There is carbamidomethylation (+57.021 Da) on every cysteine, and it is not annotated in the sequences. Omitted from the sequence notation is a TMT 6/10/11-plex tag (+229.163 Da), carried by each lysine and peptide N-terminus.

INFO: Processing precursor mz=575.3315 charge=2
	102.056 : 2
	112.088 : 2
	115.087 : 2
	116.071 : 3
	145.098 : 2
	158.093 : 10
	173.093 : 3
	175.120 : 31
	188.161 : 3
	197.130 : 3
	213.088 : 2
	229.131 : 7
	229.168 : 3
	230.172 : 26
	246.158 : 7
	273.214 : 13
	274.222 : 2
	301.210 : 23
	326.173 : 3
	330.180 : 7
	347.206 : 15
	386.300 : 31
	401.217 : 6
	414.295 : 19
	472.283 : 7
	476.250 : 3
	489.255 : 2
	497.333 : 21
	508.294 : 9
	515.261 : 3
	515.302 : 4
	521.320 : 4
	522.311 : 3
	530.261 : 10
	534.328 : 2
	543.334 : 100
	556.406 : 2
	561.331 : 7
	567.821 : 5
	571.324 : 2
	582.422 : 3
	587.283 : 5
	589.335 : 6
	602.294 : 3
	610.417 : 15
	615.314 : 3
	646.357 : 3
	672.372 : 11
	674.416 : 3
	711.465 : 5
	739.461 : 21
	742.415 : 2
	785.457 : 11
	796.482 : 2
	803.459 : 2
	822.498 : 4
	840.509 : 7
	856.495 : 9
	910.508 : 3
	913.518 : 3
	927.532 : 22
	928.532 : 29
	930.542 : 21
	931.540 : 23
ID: AIM[Oxidation]LETAR [0.99]
Monoisotopic mass: 1148.6426 Da
Cleavages seen: 7 of 7
Protein's organism: Desulfitobacterium hafniense
Measured neutral mass: 1148.648 Da
Residues whose order the peaks leave open: none
Fragment assignments: 175.120 is y1, 246.158 is y2, 347.206 is y3, 476.250 is y4, 589.335 is y5, 301.210 is b1, 414.295 is b2, 561.331 is b3, 674.416 is b4, 803.459 is b5, 158.093 is y1-NH3, 229.131 is y2-NH3, 330.180 is y3-NH3, 571.324 is y5-H2O, 672.372 is y6-CH4SO, 785.457 is y7-CH4SO, 497.333 is b3-CH4SO, 610.417 is b4-CH4SO, 739.461 is b5-CH4SO, 840.509 is b6-CH4SO, 273.214 is a1, 386.300 is a2, 543.334 is precursor-CH4SO^2, 102.056 is immonium E, 112.088 is immonium R-NH3, 230.172 is tag ion

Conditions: Species: Desulfitobacterium hafniense DCB-2. Conditions of this sample: strain: DCB-2; material: cells; extract: OFF-Gel peptide fraction; fraction: 07. Proteins were cut into peptides with trypsin. MS2 spectra: HCD, acquired on Orbitrap Fusion Lumos.